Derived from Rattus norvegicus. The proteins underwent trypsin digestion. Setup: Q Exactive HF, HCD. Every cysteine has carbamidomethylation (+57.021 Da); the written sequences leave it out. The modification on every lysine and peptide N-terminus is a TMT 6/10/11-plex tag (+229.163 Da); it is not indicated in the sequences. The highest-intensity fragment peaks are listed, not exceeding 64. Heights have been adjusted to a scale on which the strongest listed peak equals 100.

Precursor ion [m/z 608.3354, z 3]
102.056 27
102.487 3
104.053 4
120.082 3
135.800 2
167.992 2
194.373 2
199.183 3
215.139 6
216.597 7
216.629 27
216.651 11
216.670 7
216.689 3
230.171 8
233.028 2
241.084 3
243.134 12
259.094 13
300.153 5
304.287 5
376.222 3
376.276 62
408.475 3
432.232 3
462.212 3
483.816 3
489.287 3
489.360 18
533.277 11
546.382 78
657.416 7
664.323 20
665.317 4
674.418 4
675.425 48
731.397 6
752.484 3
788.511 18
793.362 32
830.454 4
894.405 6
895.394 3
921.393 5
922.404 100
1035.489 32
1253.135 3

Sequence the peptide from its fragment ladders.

Precursor m/z 608.3354 at 3+ works out to 1821.984 Da neutral mass.

y fragments, read from the C-terminus, starting with one water and one proton (19.018):
y1 376.276: +357.258 = K(+229.16)
y2 489.360: +113.084 = L/I
y3 546.382: +57.022 = G
y4 675.425: +129.043 = E
y5 788.511: +113.086 = L/I
Taking the last y ion from MH+ leaves 1034.48 = unidentified residues

The b series is read from the N-terminus and starts from a proton (1.007):
b2 432.232: +431.225 = maybe A + M, or D + S, after taking off the terminal +229.16; order not shown
b3 533.277: +101.045 = T
b4 664.323: +131.046 = M
b5 793.362: +129.039 = E
b6 922.404: +129.042 = E
b7 1035.489: +113.085 = L/I

Together the steps give [431.225]TMEELLEGLK, with each open stretch written as its mass. Mass does not tell L from I, so L stands for either.

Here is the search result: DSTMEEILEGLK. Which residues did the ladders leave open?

431.225 = (+229.16)-DS (calculated 431.222)
Total: 1821.980 Da calculated, 1821.984 Da from the precursor.

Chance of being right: 0.99
Labelled peaks: 922.404 b6, 546.382 y3, 376.276 y1, 675.425 y4, 1035.489 b7, 793.362 b5, 102.056 imm. E, 664.323 b4, 788.511 y5, 489.360 y2, 259.094 EE internal, 243.134 EI internal, 533.277 b3, 230.171 intact tag, 657.416 y4-H2O, 731.397 y11-NH3++, 215.139 EI-CO internal, 894.405 a6, 300.153 LEG internal, 104.053 imm. M, 241.084 EE-H2O internal, 432.232 b2